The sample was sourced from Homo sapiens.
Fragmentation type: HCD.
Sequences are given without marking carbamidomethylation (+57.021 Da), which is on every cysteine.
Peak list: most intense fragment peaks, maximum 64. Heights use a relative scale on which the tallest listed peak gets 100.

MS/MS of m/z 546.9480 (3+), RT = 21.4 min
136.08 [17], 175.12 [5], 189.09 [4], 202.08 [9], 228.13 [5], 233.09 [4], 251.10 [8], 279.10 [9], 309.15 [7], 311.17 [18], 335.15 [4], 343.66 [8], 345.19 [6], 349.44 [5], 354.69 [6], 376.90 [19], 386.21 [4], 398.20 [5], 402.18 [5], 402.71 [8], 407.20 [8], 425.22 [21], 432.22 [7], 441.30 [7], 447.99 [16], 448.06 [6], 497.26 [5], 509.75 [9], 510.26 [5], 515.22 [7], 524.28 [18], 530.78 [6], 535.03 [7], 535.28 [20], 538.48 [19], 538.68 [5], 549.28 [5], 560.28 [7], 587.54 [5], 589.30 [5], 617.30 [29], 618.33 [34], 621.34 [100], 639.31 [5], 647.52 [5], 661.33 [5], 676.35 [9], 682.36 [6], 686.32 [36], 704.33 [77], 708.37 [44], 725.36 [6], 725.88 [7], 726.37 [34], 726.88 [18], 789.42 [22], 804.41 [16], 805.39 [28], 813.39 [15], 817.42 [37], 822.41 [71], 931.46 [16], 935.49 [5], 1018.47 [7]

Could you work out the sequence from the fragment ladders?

The 3+ precursor ion, m/z 546.9480, has neutral mass 1637.822 Da.

y ladder (C-terminus first), start = water + proton (19.018):
y1 175.12: +156.10 = R
y3 425.22: +250.10 = a gap that may be S + Y (this step gives no order)
y4 524.28: +99.06 = V
y5 621.34: +97.06 = P
y6 708.37: +87.03 = S
y7 822.41: +114.04 = N
y8 935.49: +113.08 = L/I
Delta mass, final y ion to intact peptide (MH+): 703.34 = unidentified residues

b ions, from the N-terminus, starting at a proton (1.007):
b? 345.19: +344.18 = unidentified residues
b? 432.22: +87.03 = S
b? 560.28: +128.06 = Q
b? 617.30: +57.02 = G
b? 704.33: +87.03 = S
b? 817.42: +113.09 = L/I
b? 931.46: +114.04 = N

Together the steps give (344.18 Da)SQGSLNSPV(250.10 Da)R, with each open stretch written as its mass. L is written for L/I.

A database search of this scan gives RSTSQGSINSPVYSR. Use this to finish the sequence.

344.18 = RST (calculated 344.181)
250.10 = YS (calculated 250.095)
Calculated mass 1637.812 Da; observed 1637.822 Da.

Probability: 99%
Annotation: 136.08 imm(Y); 175.12 y(1); 189.09 int. ST; 202.08 int. NS; 228.13 int. IN; 233.09 int. YS-H2O; 251.10 int. YS; 309.15 b(6)^2; 311.17 y(5)^2; 343.66 b(7)-H2O^2; 345.19 b(3); 354.69 y(6)^2; 402.71 y(7)-H2O^2; 407.20 y(3)-H2O; 425.22 y(3); 432.22 b(4); 509.75 b(10)^2; 524.28 y(4); 549.28 b(11)-H2O^2; 560.28 b(5); 617.30 b(6); 621.34 y(5); 639.31 y(12)-NH3^2; 686.32 b(7)-H2O; 704.33 b(7); 708.37 y(6); 789.42 a(8); 804.41 y(7)-H2O; 805.39 y(7)-NH3; 817.42 b(8); 822.41 y(7); 931.46 b(9); 935.49 y(8)